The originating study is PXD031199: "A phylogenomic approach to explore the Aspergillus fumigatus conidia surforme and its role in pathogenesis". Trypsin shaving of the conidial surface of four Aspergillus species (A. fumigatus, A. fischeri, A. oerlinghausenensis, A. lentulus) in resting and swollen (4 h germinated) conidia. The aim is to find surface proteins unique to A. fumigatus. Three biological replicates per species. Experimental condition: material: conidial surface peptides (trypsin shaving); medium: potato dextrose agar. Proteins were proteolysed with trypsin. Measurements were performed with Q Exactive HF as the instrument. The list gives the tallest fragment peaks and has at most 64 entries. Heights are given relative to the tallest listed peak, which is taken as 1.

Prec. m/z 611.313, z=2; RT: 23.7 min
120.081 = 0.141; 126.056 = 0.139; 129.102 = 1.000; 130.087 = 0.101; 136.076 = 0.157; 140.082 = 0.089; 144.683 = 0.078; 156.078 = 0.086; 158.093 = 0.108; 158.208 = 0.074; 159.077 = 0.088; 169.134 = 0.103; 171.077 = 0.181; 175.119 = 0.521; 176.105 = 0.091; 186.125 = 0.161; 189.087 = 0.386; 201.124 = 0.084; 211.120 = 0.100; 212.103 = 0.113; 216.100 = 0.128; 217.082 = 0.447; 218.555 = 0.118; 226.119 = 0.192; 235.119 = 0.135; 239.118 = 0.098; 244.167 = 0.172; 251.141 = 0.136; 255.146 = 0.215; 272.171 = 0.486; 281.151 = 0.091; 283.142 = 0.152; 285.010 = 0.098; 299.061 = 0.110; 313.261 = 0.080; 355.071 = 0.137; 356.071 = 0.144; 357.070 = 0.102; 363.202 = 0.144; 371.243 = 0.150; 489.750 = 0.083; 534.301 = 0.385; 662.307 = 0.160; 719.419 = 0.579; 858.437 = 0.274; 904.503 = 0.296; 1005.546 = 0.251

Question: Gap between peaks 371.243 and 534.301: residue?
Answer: The gap amounts to 163.058; the matching residue is tyrosine (Y) at residue mass 163.063.

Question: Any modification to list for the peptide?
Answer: No, nothing to report.

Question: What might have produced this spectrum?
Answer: SETGQGKYVPR
How sure: 99%
Also possible: none

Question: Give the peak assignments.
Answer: 175.119 y1; 272.171 y2; 371.243 y3; 534.301 y4; 719.419 y6; 904.503 y8; 1005.546 y9; 217.082 b2; 158.093 y1-NH3; 255.146 y2-NH3; 189.087 a2; 159.077 internal TG; 186.125 internal GK; 136.076 immonium Y

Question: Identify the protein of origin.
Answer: Cytoskeletal adapter protein sagA (ABL_00339, A0A100I2Z4, Aspergillus niger), residues 75 to 85 (other genes whose proteins hold it: 5).

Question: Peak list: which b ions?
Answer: b2.

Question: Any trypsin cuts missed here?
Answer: The count is 1, after K7.

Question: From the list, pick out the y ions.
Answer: y1, y2, y3, y4, y6, y8 and y9.